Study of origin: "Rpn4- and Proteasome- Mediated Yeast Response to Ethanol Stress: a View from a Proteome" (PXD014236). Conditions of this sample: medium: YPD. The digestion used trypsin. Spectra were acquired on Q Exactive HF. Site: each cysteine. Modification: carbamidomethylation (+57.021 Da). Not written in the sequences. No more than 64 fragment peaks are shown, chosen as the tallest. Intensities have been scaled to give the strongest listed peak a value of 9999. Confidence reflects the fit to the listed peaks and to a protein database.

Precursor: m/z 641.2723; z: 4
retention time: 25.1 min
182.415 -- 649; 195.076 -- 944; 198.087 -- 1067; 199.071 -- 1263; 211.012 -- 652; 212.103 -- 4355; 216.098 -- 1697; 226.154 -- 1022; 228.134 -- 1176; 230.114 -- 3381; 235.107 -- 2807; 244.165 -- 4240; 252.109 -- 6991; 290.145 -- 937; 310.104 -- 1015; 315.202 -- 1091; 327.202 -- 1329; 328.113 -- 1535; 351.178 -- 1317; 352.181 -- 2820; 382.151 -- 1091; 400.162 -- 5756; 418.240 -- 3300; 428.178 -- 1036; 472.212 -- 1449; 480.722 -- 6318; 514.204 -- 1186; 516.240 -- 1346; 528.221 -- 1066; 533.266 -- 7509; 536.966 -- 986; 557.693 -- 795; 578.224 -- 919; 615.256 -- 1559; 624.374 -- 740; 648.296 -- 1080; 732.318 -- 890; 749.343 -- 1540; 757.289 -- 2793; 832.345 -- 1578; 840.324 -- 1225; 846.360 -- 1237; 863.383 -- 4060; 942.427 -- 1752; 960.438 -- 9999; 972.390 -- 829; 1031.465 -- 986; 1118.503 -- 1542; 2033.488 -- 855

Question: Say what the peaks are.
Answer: 198.087 internal NT-H2O; 212.103 internal PN; 216.098 internal NT; 230.114 internal TQ; 235.107 a2; 252.109 internal HN; 382.151 b3-H2O; 400.162 b3; 418.240 y3; 428.178 internal PNTD; 472.212 y8-NH3^2; 480.722 y8^2; 514.204 b4; 516.240 y9^2; 528.221 internal FHNE; 533.266 y4; 648.296 y5; 732.318 y6-NH3; 749.343 y6; 757.289 b6; 840.324 b7-H2O; 846.360 y7-NH3; 863.383 y7; 942.427 y8-H2O; 960.438 y8; 1031.465 y9; 1118.503 y10

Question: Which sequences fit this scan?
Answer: DFHNENTNNTQESAPNTDDRDK
Match probability: 0.99
Runners-up: none in contention

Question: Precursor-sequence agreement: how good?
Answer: The calculated m/z comes out at 641.2735, for an error of -1.9 ppm.

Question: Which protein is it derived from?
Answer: COPII coat assembly protein SEC16 (SEC16, P48415), residues 326 to 347.

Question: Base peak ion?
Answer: m/z 960.438 corresponds to y8, i.e. the last 8 residues (PNTDDRDK), charge 1+.